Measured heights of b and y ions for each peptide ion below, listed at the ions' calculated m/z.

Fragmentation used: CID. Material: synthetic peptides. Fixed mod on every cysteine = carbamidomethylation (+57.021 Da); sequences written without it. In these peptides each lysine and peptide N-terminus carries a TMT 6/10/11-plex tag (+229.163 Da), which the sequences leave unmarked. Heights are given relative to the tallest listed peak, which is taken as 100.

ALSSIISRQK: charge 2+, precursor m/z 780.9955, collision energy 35
301.207	59	b1
376.276	44	y1
414.291	51	b2
430.779	1	y5++
487.321	16	y6++
501.323	38	b3
504.334	44	y2
529.332	24	b8++
530.837	9	y7++
574.353	7	y8++
588.355	47	b4
593.361	22	b9++
630.896	16	y9++
660.435	19	y3
701.440	78	b5
747.467	71	y4
814.524	50	b6
860.552	66	y5
901.556	19	b7
973.636	32	y6
1057.657	40	b8
1060.668	54	y7
1147.700	100	y8
1185.715	28	b9
1260.784	71	y9

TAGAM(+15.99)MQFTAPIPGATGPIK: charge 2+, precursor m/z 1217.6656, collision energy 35
376.276	5	y1
402.255	1	b2
459.276	2	b3
530.314	5	b4
586.413	7	y3
643.434	13	y4
677.349	3	b5
744.482	14	y5
808.389	3	b6
815.519	4	y6
872.540	12	y7
936.448	9	b7
953.012	2	y16++
969.593	100	y8
1082.677	2	y9
1083.516	11	b8
1179.730	49	y10
1184.564	14	b9
1250.767	15	y11
1255.601	23	b10
1351.815	13	y12
1352.654	9	b11
1465.738	30	b12
1498.883	8	y13
1626.942	4	y14
1690.849	2	b15
1757.982	2	y15
1791.897	2	b16

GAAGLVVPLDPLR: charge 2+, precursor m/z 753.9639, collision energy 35
287.192	2	b1
358.229	4	b2
385.256	100	y3
429.266	5	b3
486.287	6	b4
599.371	16	b5
698.440	31	b6
710.420	16	y6
797.508	49	b7
809.488	8	y7
908.556	7	y8
1007.645	3	b9
1021.640	2	y9
1078.662	5	y10
1122.672	94	b10
1149.699	4	y11
1220.736	1	y12
1332.809	2	b12

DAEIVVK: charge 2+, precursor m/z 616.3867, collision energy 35
344.252	2	y4++
345.197	52	b1
376.276	80	y1
416.234	23	b2
475.344	74	y2
545.277	100	b3
574.413	82	y3
658.361	65	b4
687.497	62	y4
757.429	66	b5
816.539	26	y5
856.498	45	b6
887.576	41	y6

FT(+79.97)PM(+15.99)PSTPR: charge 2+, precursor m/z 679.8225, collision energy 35
230.629	1	y4++
272.172	2	y2
377.239	2	b1
460.251	99	y4
557.304	17	y5
558.253	30	b2
655.305	1	b3
704.340	1	y6
801.392	100	y7
802.341	42	b4
982.406	1	y8

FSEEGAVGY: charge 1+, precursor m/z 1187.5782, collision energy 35
377.239	3	b1
464.271	4	b2
593.313	13	b3
722.356	24	b4
779.377	22	b5
850.414	86	b6
949.483	100	b7
1006.504	34	b8

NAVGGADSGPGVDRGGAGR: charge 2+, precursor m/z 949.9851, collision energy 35
344.213	3	b1
415.250	5	b2
417.220	15	y5
514.319	9	b3
543.276	4	y12++
571.340	3	b4
573.322	23	y6
628.362	3	b5
693.329	1	y16++
699.399	5	b6
742.864	2	y17++
778.382	3	y18++
798.900	1	b16++
814.426	100	b7
862.929	6	b18++
901.458	5	b8
958.479	2	b9
998.513	2	y11
1085.545	57	y12
1211.622	3	b12
1326.649	37	b13
1328.630	2	y15
1385.652	1	y16
1482.750	3	b14
1724.851	3	b18

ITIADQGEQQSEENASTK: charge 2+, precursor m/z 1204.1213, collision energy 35
343.254	4	b1
376.276	6	y1
444.302	10	b2
477.323	6	y2
557.386	17	b3
564.355	14	y3
628.423	19	b4
635.393	10	y4
743.450	100	b5
749.435	13	y5
832.900	1	y13++
871.509	18	b6
878.478	14	y6
928.530	8	b7
1007.521	8	y7
1032.998	1	y17++
1057.573	20	b8
1094.553	23	y8
1185.631	8	b9
1222.611	4	y9
1313.690	10	b10
1350.670	12	y10
1400.722	4	b11
1479.712	4	y11
1529.765	11	b12
1536.734	17	y12
1658.807	7	b13
1664.792	35	y13
1772.850	5	b14
1779.819	11	y14
1843.887	6	b15
1850.857	12	y15
1930.919	1	b16
1963.941	2	y16

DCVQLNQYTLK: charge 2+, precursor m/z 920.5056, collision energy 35
345.197	30	b1
376.276	59	y1
489.360	34	y2
505.228	42	b2
590.407	46	y3
604.296	41	b3
732.355	100	b4
748.411	4	y10++
753.471	50	y4
845.439	59	b5
881.529	34	y5
959.482	44	b6
995.572	78	y6
1087.540	45	b7
1108.656	56	y7
1236.715	46	y8
1250.604	33	b8
1335.783	18	y9
1351.651	22	b9
1464.735	22	b10
1495.814	27	y10